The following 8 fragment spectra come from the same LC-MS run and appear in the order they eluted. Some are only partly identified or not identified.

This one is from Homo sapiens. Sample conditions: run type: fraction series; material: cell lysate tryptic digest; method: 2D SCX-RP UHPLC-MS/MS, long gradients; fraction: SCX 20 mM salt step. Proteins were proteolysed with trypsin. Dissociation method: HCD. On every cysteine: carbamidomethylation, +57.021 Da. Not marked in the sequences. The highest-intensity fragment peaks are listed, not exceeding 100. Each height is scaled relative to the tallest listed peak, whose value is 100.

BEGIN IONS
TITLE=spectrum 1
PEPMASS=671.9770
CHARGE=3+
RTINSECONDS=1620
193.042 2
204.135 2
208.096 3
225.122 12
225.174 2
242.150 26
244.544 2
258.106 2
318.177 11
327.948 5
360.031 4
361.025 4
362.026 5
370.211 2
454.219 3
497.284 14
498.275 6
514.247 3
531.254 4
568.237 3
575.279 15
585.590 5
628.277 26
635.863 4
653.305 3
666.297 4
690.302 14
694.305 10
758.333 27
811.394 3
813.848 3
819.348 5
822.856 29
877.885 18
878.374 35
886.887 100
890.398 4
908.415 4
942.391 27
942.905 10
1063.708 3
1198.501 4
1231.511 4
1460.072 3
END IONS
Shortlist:
* LQQQ[Deamidated]QRPEDAEDGAEGGGK, leaning, 70%
* LQQQQ[Deamidated]RPEDAEDGAEGGGK, doubtful, 30%
The fragments leave the site open.
Precursor neutral mass: 2012.909 Da
Labelled peaks (top candidate): 204.135 y2 | 225.122 b2-NH3 | 242.150 b2 | 258.106 QQ[Deamidated] internal | 318.177 y4 | 370.211 b3 | 575.279 y7 | 666.297 precursor-NH3+++ | 690.302 y8 | 694.305 y14++ | 758.333 y15++ | 813.848 y16-H2O++ | 819.348 y9 | 822.856 y16++ | 877.885 y17-H2O++ | 878.374 y17-NH3++ | 886.887 y17++ | 890.398 y10 | 942.391 y18-NH3++ | 1231.511 y13

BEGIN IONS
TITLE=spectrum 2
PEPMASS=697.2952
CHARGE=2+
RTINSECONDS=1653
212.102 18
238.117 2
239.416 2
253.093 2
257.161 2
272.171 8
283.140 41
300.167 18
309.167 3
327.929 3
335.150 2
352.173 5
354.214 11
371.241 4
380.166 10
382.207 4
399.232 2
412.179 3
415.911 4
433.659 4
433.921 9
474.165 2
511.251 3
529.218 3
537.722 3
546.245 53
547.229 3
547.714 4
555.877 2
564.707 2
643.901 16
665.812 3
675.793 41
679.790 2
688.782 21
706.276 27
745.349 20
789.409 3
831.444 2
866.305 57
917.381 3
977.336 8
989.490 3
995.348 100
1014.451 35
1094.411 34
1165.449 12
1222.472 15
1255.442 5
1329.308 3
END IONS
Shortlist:
* [Carbamyl]-KGAVECCPNCR, confident, 99%
Modified residues: carbamylation on the N-terminus | Elemental formula: C52H88N20O19S3 | Monoisotopic mass: 1392.5697 Da | Error: +4.4 ppm | Precursor neutral mass: 1392.576 Da
Labelled peaks: 212.102 b2-NH3 | 272.171 a3 | 283.140 b3-NH3 | 300.167 b3 | 335.150 y2 | 371.241 a4 | 382.207 b4-NH3 | 399.232 b4 | 433.659 y6++ | 511.251 b5-NH3 | 529.218 y4-NH3 | 546.245 y4 | 547.714 y8++ | 688.782 precursor-NH3++ | 706.276 y5 | 866.305 y6 | 977.336 y7-H2O | 995.348 y7 | 1094.411 y8 | 1165.449 y9 | 1222.472 y10

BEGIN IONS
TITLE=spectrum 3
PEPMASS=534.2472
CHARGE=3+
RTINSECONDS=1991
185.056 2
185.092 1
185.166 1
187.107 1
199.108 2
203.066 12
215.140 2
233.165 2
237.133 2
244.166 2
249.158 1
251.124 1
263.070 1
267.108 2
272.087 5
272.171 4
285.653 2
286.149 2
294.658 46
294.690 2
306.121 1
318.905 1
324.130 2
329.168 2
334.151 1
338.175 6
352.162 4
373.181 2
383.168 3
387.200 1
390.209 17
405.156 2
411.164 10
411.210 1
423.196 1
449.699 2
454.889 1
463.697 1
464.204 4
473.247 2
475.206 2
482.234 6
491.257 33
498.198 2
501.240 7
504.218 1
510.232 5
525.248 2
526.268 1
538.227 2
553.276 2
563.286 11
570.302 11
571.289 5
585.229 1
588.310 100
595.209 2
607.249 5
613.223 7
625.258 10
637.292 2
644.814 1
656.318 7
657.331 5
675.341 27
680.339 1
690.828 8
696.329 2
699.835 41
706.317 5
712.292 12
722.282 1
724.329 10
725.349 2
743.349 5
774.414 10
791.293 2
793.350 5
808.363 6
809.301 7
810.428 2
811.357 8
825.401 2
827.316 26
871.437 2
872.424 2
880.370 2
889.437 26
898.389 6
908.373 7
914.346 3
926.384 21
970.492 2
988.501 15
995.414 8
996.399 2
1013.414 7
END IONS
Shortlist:
* DSSGQ[Deamidated]HVDVSPTSQR, confident, 99%
Modified residues: deamidation on Q5 | Elemental formula: C63H101N21O28 | Monoisotopic mass: 1599.7125 Da | Error: +4.5 ppm | Precursor neutral mass: 1599.720 Da
Labelled peaks: 185.056 b2-H2O | 185.092 SP internal | 187.107 VS internal | 199.108 PT internal | 203.066 b2 | 237.133 HV internal | 267.108 Q[Deamidated]H internal | 272.087 b3-H2O | 285.653 y5-H2O++ | 286.149 y2-NH3 | 294.658 y5++ | 324.130 GQ[Deamidated]H internal | 329.168 y6-H2O++ | 338.175 y6++ | 352.162 HVD internal | 373.181 y3-NH3 | 390.209 y3 | 405.156 b8-H2O++ | 411.164 SGQ[Deamidated]H internal | 423.196 GQ[Deamidated]HV internal | 463.697 b9++ | 473.247 y4-H2O | 491.257 y4 | 563.286 y10++ | 570.302 y5-H2O | 585.229 a6 | 588.310 y5 | 595.209 b6-H2O | 613.223 b6 | 656.318 y12++ | 657.331 y6-H2O | 675.341 y6 | 690.828 y13-H2O++ | 699.835 y13++ | 712.292 b7 | 743.349 y14++ | 774.414 y7 | 809.301 b8-H2O | 827.316 b8 | 889.437 y8 | 898.389 a9 | 908.373 b9-H2O | 926.384 b9 | 970.492 y9-H2O | 988.501 y9 | 995.414 b10-H2O | 996.399 b10-NH3 | 1013.414 b10

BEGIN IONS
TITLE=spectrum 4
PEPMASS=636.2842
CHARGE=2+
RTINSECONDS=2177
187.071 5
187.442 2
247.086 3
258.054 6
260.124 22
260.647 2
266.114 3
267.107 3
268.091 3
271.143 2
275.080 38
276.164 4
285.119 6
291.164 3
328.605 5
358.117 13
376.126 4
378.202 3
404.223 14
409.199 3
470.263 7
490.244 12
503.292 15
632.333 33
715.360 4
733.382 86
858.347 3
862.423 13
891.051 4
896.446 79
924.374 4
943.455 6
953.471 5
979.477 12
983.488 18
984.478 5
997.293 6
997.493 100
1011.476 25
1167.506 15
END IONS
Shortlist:
* NCTYTQ[Deamidated]VQTR, confident, 99%
Modified residues: deamidation on Q6 | Elemental formula: C51H82N16O20S | Monoisotopic mass: 1270.5612 Da | Error: -5.8 ppm | Precursor neutral mass: 1270.554 Da
Labelled peaks: 247.086 a2 | 258.054 b2-NH3 | 275.080 b2 | 276.164 y2 | 358.117 b3-H2O | 376.126 b3 | 404.223 y3 | 490.244 y8-H2O++ | 503.292 y4 | 632.333 y5 | 733.382 y6 | 896.446 y7 | 979.477 y8-H2O | 997.493 y8

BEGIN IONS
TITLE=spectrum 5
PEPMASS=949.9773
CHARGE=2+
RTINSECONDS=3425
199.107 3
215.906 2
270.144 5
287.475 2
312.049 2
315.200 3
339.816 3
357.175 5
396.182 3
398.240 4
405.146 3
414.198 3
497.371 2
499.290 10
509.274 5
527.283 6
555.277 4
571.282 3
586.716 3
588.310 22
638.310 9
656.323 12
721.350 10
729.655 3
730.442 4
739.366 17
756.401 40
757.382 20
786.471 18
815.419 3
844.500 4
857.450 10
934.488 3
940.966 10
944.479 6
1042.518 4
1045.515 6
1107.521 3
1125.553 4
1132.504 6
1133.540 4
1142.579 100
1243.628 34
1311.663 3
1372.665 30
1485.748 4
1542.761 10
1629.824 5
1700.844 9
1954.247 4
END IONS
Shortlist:
* TPASGLQ[Deamidated]TPTSTPAPGSATR, confident, 99%
Modified residues: deamidation on Q7 | Elemental formula: C79H131N23O31 | Monoisotopic mass: 1897.9381 Da | Error: +1.0 ppm | Precursor neutral mass: 1897.940 Da
Labelled peaks: 199.107 b2 | 270.144 b3 | 357.175 b4 | 396.182 b5-H2O | 414.198 b5 | 499.290 a6 | 509.274 b6-H2O | 527.283 b6 | 555.277 PASGLQ[Deamidated] internal | 571.282 y6-NH3 | 588.310 y6 | 638.310 b7-H2O | 656.323 b7 | 739.366 b8-H2O | 756.401 y8 | 757.382 b8 | 815.419 y17++ | 857.450 y9 | 940.966 precursor-H2O++ | 944.479 y10 | 1042.518 b11 | 1045.515 y11 | 1125.553 b12-H2O | 1142.579 y12 | 1243.628 y13 | 1311.663 b14 | 1372.665 y14 | 1485.748 y15 | 1542.761 y16 | 1629.824 y17 | 1700.844 y18

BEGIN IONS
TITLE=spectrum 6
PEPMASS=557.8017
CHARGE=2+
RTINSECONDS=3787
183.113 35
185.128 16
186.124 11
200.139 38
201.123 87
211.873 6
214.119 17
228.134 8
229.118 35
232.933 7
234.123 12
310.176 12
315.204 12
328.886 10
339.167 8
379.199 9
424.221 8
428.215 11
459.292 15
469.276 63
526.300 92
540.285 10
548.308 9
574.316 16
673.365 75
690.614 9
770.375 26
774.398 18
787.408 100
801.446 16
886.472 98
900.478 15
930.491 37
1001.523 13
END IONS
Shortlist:
* Q[Deamidated]VVNFGPGPAK, fairly confident, 90%
* QVVNFGPGPAK with an M+1 precursor, doubtful, 10%
The extra dalton could be deamidation or an isotope peak.
Modified residues: deamidation on Q1 | Elemental formula: C51H79N13O15 | Monoisotopic mass: 1113.5819 Da | Error: +6.3 ppm | Precursor neutral mass: 1113.589 Da
Labelled peaks (top candidate): 186.124 VN-CO internal | 200.139 y2-H2O | 201.123 a2 | 214.119 VN internal | 229.118 b2 | 310.176 b3-H2O | 315.204 y3 | 424.221 b4-H2O | 469.276 y5 | 526.300 y6 | 673.365 y7 | 770.375 y8-NH3 | 787.408 y8 | 886.472 y9

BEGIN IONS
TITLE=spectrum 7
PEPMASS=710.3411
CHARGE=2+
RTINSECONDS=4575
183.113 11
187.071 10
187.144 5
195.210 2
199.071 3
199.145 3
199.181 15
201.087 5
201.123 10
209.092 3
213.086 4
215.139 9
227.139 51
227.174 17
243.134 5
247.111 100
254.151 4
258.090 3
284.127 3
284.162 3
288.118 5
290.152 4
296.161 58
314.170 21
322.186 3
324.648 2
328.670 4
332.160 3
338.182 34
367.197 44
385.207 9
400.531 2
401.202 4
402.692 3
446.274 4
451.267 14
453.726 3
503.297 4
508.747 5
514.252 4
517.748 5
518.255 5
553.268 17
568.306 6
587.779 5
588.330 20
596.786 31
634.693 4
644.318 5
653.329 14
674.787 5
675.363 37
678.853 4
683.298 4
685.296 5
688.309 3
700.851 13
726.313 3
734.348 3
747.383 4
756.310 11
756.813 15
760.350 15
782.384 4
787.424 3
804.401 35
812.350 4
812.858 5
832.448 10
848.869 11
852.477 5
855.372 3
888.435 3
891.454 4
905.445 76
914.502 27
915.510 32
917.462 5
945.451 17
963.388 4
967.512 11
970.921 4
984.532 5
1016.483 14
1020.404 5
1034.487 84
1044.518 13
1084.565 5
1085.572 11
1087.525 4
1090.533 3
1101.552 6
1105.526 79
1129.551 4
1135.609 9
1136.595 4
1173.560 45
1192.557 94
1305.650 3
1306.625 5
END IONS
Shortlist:
* [Carbamyl]-ALSAETESHIYR, fairly confident, 90%
Modified residues: carbamylation on the N-terminus | Elemental formula: C60H94N18O22 | Monoisotopic mass: 1418.6790 Da | Error: -8.0 ppm | Precursor neutral mass: 1418.668 Da
Labelled peaks: 183.113 LS-H2O internal | 201.087 AE internal | 201.123 LS internal | 288.118 SAE internal | 338.182 y2 | 401.202 LSAE internal | 451.267 y3 | 508.747 y8-H2O++ | 517.748 y8++ | 518.255 y8++ iso1 | 553.268 y9++ | 587.779 y10-H2O++ | 588.330 y4 | 596.786 y10++ | 644.318 y11-H2O++ | 653.329 y11++ | 675.363 y5 | 804.401 y6 | 888.435 y7-NH3 | 905.445 y7 | 1016.483 y8-H2O | 1034.487 y8 | 1087.525 y9-H2O | 1105.526 y9 | 1192.557 y10 | 1305.650 y11

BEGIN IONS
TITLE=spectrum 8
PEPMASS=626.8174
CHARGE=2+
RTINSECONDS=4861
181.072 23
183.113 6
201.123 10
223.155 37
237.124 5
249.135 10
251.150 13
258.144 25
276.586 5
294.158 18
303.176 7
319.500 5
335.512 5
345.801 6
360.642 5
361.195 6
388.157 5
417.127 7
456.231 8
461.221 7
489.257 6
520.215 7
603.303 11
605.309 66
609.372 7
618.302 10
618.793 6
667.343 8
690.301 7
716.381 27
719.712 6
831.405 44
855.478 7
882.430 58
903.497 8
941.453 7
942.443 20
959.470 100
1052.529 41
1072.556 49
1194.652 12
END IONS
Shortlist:
* [Carbamyl]-HIQDLNWQR, confident, 99%
Modified residues: carbamylation on the N-terminus | Elemental formula: C54H81N19O16 | Monoisotopic mass: 1251.6109 Da | Error: +7.5 ppm | Precursor neutral mass: 1251.620 Da
Labelled peaks: 181.072 b1 | 294.158 b2 | 303.176 y2 | 489.257 y3 | 520.215 b4-NH3 | 603.303 y4 | 618.302 precursor-NH3++ | 716.381 y5 | 831.405 y6 | 941.453 y7-H2O | 942.443 y7-NH3 | 959.470 y7 | 1072.556 y8